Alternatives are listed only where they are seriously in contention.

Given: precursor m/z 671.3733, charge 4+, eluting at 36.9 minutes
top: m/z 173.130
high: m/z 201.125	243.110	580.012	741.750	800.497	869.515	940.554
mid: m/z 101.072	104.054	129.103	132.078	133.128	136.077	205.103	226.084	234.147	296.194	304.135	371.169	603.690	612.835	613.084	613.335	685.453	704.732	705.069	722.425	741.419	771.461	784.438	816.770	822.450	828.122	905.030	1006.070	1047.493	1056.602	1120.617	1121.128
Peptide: TVNQQTMAAPVVKEEKQPEKVISK
Confidence: 90%
Chemical formula: C116H200N32O38S
Monoisotopic mass: 2681.4422 Da
Organism: Homo sapiens
Observed mass: 2681.464 Da
Residues whose order the peaks leave open: T1-V2, N3-Q4, P10-V11, V12-Q17, P18-I22, S23-K24
Interpreted peaks: immonium Q at 101.07; immonium M at 104.05; y1-H2O at 129.10; a2 at 173.13; b2 at 201.13; y2 at 234.15; int(NQ) at 243.11; int(TMA) at 304.14; int(NQQ) at 371.17; y15^3 at 580.01; y16^3 at 603.69; y19^3 at 704.73; y19^3 isotope at 705.07; y13^2 at 771.46; y7 at 800.50; y22^3 at 828.12; y15^2 at 869.52; y16^2 at 905.03; y17^2 at 940.55; y18^2 at 1006.07; y19^2 at 1056.60; y20^2 at 1120.62; y20^2 isotope at 1121.13

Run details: Biological source: Homo sapiens. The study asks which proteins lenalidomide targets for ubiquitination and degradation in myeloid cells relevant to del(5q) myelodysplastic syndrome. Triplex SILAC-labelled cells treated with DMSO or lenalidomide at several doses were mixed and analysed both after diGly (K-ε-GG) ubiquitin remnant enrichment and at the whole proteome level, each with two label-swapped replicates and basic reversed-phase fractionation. Proteins were digested with trypsin. Note that fragmentation was by HCD.